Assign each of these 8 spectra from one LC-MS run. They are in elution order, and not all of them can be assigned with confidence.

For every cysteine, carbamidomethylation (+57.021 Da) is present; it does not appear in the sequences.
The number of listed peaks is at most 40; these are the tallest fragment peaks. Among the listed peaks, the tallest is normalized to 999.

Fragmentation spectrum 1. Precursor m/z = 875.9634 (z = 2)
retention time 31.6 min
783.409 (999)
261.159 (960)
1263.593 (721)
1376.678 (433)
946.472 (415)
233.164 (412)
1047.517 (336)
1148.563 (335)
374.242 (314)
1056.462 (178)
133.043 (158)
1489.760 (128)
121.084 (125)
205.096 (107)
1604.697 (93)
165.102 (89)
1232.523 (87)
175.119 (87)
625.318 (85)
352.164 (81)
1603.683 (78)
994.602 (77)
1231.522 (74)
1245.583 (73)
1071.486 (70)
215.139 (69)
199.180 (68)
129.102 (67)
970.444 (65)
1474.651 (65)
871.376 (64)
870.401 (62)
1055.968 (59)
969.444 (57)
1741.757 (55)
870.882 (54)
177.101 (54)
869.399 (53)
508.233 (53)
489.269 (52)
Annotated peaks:
y1 +R	175.119
y7	783.409
y8 +Y	946.472
y9 +T	1047.517
y10 +T	1148.563
y11 +D	1263.593
y12 +I	1376.678
y13 +I	1489.760
b2 +IF	261.159
b3 +I	374.242
y11-H2O	1245.583
a2	233.164
int(FIID)	489.269
Rank 1: IFIIDTTYPQQTGPR selected as M+1 (prob. 0.99)
Modified residues: none; Theoretical neutral mass: 1748.9097 Da; Intensity explained: 71%; Taxon: Canis lupus

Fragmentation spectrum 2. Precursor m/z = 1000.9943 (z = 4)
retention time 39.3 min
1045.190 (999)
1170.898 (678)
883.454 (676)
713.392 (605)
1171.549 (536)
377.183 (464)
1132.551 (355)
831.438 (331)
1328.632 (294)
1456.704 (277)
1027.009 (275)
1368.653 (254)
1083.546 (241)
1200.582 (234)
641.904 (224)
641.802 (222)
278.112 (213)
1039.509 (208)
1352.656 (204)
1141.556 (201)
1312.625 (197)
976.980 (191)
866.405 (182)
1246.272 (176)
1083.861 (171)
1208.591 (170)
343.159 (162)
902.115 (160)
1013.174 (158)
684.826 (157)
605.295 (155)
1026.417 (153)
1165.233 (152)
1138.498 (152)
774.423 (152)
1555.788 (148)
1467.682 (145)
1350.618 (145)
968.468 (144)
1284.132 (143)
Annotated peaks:
y7	713.392
y11	1200.582
y12 +Q	1328.632
y13 +Q	1456.704
y14 +V	1555.788
y16^2 +PL	883.454
y19^2 +TGE	1027.009
y20^2 +I	1083.546
y29^3	1045.190
y34^3	1246.272
b3 +VYN	377.183
b5 +LD	605.295
b7 +FN	866.405
b31^3	1171.549
y21-NH3^2	1132.551
int(YN)	278.112
int(NLD)	343.159
Rank 1: VYNLDFNPPHVHGIDDITGEPLVQQEDDKPEAVAAR selected as M+2 (prob. 0.90)
Modified residues: none; Theoretical neutral mass: 3997.9446 Da; Intensity explained: 56%; Taxon: Canis lupus

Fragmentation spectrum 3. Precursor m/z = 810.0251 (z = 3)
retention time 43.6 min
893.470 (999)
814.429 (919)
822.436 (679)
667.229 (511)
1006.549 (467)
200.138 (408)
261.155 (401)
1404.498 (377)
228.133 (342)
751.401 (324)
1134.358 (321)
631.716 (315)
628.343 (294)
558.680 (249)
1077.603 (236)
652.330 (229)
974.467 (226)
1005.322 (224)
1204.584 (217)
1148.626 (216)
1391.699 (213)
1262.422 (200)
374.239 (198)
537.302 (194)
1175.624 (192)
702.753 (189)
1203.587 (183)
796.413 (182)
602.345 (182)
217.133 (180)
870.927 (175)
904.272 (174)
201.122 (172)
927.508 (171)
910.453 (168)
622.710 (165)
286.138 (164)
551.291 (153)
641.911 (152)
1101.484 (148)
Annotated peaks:
y2 +NK	261.155
y3 +I	374.239
y4 +Y	537.302
y5 +D	652.330
y6 +V	751.401
y7 +A	822.436
y8 +A	893.470
y9 +L	1006.549
y10 +A	1077.603
y11 +A	1148.626
y16^2	870.927
y20^2	1101.484
b8-H2O	904.272
b9-H2O	1005.322
b10-H2O	1134.358
b11-H2O	1262.422
b13-H2O	1404.498
int(IN-CO)	200.138
int(IN)	228.133
int(AVD)	286.138
Rank 1: EPACDDPDTEQAALAAVDYINK plus a sodium ion in place of a proton (+21.982 Da), site not determined (prob. 0.90)
Taxon: Bos taurus

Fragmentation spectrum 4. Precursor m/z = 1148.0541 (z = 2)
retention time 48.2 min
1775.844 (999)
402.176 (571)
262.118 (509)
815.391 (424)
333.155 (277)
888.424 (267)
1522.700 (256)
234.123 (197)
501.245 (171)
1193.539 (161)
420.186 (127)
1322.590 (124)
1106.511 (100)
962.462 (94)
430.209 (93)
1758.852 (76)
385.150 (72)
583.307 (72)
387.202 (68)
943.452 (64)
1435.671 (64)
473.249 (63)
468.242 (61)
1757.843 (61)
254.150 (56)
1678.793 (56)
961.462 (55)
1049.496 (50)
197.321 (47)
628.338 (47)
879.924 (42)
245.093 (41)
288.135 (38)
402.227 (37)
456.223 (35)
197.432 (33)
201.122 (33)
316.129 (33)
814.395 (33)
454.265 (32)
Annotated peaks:
y4	468.242
y7 +PSY	815.391
y8 +F	962.462
y9 +S	1049.496
y10 +G	1106.511
y11 +S	1193.539
y12 +E	1322.590
y13 +L	1435.671
y14 +S	1522.700
y16 +GV	1678.793
y17 +P	1775.844
y17^2	888.424
b2 +NF	262.118
b3 +A	333.155
b4 +S	420.186
y17-H2O	1757.843
b2-NH3	245.093
b3-NH3	316.129
b4-H2O	402.176
b5-H2O	501.245
a2	234.123
int(SL)	201.122
int(VPG)	254.150
int(PGVSL)	454.265
int(PGVSLE)	583.307
y17-H2O+i	1758.852
Rank 1: NFASVPGVSLESGSFPSYSAYK selected as M+1 (prob. 0.99)
Modified residues: none; Theoretical neutral mass: 2293.0903 Da; Intensity explained: 87%

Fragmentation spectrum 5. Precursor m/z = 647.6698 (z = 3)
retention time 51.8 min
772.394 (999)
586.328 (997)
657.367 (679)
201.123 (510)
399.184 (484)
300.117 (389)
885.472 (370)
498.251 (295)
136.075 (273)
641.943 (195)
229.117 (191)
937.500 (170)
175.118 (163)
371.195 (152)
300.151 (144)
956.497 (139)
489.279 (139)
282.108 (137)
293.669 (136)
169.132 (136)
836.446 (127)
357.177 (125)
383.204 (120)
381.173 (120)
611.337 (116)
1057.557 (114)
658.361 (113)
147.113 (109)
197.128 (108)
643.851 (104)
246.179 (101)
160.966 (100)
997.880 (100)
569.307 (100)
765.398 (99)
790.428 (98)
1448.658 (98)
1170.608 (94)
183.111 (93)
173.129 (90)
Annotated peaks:
y1 +R	175.118
y4 +SNL	489.279
y5 +P	586.328
y5^2	293.669
y6 +A	657.367
y7 +D	772.394
y8 +I	885.472
y9 +A	956.497
y10 +T	1057.557
b3 +(fo)-SSP	300.117
b4 +V	399.184
b5 +V	498.251
b6 +I	611.337
y5-NH3	569.307
b3-H2O	282.108
b4-H2O	381.173
int(PV-CO)	169.132
int(PV)	197.128
int(ID-CO)	201.123
int(ID)	229.117
int(IDA)	300.151
Rank 1: (fo)-SSPVVIDASTAIDAPSNLR (prob. 0.90)
Modified residues: formylation on the N-terminus; Theoretical neutral mass: 1939.9851 Da; Intensity explained: 73%

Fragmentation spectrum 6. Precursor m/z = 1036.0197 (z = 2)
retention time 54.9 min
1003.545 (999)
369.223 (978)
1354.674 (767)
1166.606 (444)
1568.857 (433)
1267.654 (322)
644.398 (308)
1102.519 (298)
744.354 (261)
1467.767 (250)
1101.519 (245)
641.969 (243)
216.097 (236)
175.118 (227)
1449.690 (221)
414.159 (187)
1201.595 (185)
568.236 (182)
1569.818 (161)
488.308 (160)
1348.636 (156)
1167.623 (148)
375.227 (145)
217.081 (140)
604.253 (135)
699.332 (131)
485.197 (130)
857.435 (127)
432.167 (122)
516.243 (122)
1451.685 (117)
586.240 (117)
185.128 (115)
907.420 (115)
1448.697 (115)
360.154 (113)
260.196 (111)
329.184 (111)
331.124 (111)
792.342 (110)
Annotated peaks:
y2 +LK	260.196
y3 +D	375.227
y4 +I	488.308
y6 +GV	644.398
y9 +PFN(deam)	1003.545
y10 +Y	1166.606
y11 +T	1267.654
y12 +S	1354.674
y13 +L	1467.767
b2 +SE	217.081
b3 +N	331.124
b4 +T	432.167
b6 +AT	604.253
b4-H2O	414.159
b5-H2O	485.197
b6-H2O	586.240
b7-H2O	699.332
int(NT)	216.097
int(PFN(deam))	360.154
int(PFN(deam)GV)	516.243
Rank 1: SENTATLSTYPFN(deam)GVIDLK (prob. 0.95)
Modified residues: deamidation on N13; Theoretical neutral mass: 2070.0157 Da; Intensity explained: 53%

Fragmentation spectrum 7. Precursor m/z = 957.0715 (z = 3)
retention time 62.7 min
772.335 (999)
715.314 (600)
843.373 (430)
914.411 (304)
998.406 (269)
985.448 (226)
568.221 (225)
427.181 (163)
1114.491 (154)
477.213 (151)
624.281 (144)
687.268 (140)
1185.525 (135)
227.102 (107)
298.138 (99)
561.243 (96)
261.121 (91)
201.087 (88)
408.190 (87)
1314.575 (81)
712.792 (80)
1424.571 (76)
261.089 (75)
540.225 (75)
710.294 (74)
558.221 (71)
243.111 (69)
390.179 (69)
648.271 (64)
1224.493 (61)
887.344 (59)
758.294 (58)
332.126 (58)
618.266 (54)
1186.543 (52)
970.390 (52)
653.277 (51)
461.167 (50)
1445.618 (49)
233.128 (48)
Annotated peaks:
y4	561.243
y5 +G	618.266
y6 +P	715.314
y7 +G	772.335
y8 +A	843.373
y9 +A	914.411
y10 +A	985.448
y11 +E	1114.491
y12 +A	1185.525
y13 +E	1314.575
y14 +M	1445.618
b2 +(+26)-FS	261.121
b3 +F	408.190
b4 +C	568.221
b8	998.406
b10 +PE	1224.493
b12 +AE	1424.571
b2-H2O	243.111
b3-H2O	390.179
a2	233.128
a4	540.225
int(EA)	201.087
int(PE)	227.102
int(EM)	261.089
int(PEA)	298.138
int(AEM)	332.126
int(EPEA)	427.181
int(EAEM)	461.167
int(PEAEM)	558.221
int(PEPEAE)	653.277
Rank 1: (+26)-FSFCFGPEPEAEMEAEAAAGPGPCER (prob. 0.85) or another sequence or form (prob. 0.15)
Modified residues: an acetaldehyde adduct on the N-terminus; Theoretical neutral mass: 2868.1830 Da; Intensity explained: 85%; Taxon: Canis lupus

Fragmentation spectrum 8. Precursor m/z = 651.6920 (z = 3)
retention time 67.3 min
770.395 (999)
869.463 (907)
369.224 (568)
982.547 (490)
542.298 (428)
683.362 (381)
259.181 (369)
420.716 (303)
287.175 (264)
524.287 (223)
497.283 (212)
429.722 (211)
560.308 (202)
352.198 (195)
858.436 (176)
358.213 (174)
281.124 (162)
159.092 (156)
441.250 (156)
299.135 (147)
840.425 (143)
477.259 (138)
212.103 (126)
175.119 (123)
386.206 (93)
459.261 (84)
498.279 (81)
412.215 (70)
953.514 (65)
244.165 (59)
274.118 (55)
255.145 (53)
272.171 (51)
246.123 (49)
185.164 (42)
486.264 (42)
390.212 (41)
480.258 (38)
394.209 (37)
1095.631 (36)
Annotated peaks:
y1 +R	175.119
y2 +P	272.171
y3 +P	369.224
y4 +Q	497.283
y5 +W	683.362
y6 +S	770.395
y7 +V	869.463
y8 +L	982.547
y9 +L	1095.631
b2 +(+26)-FL	287.175
b3 +A	358.213
b4 +T	459.261
b5 +T	560.308
b8 +PNS	858.436
y2-NH3	255.145
y3-NH3	352.198
y4-NH3	480.258
b4-H2O	441.250
b5-H2O	542.298
b8-H2O	840.425
b9-H2O	953.514
a2	259.181
int(PN)	212.103
int(SW-CO)	246.123
int(SW)	274.118
int(PNS-H2O)	281.124
int(PNS)	299.135
W immonium	159.092
Rank 1: (+26)-FLATTPNSLLVSWQPPR (prob. 0.80) or another sequence or form (prob. 0.20)

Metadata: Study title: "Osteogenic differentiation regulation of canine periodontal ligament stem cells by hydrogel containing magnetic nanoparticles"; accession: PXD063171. The sample analysed here came from Canis lupus lupus. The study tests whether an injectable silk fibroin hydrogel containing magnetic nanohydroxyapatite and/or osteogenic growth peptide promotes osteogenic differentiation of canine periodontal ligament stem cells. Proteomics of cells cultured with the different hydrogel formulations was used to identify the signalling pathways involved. Experimental condition: material: periodontal ligament stem cells. Protease: trypsin. Source instrument: Q Exactive.